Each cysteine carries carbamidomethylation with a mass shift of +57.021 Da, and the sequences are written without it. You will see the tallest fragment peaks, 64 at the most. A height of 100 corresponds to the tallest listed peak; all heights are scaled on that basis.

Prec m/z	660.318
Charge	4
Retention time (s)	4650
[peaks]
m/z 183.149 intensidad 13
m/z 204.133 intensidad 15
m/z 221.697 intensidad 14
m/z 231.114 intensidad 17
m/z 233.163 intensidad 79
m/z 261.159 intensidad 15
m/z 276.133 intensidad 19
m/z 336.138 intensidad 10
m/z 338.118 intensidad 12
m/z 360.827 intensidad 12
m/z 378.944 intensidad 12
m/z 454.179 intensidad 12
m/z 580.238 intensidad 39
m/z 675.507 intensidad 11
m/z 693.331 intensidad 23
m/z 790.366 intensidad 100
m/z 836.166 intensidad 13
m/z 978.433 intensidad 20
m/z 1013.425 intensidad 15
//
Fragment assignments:
mz,ion
204.133,y2
580.238,y5
790.366,y7
978.433,y9
261.159,b2
233.163,a2
276.133,int(FQ)
Peptide candidates:
1) LFQTELEHYEKLEGMPLSCEGK (confidence 90%)
Modified residues: only the fixed ones | Molecular formula: C116H180N28O38S2 | Matched intensity: 63% | Cleavages seen: 5 of 21 | Source protein: Proteasome subunit beta (prcB, A0A0K2GG69) | Residues: 112-133 | Taxon: Nitrospira moscoviensis | Observed mass: 2637.243 Da

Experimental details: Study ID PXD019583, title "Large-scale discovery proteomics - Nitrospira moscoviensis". The biological source of the sample is Nitrospira moscoviensis. Recorded for this sample: run type: fraction series; strain: M-1; genome: NZ_CP011801.1; material: cells; medium: NOB mineral salts medium with nitrite; setting: membrane bioreactor, steady state; extract: soluble protein fraction, high pH reversed-phase fractionated; fraction: high pH fraction 5. Protein digestion was performed with trypsin. Data were collected on Q Exactive.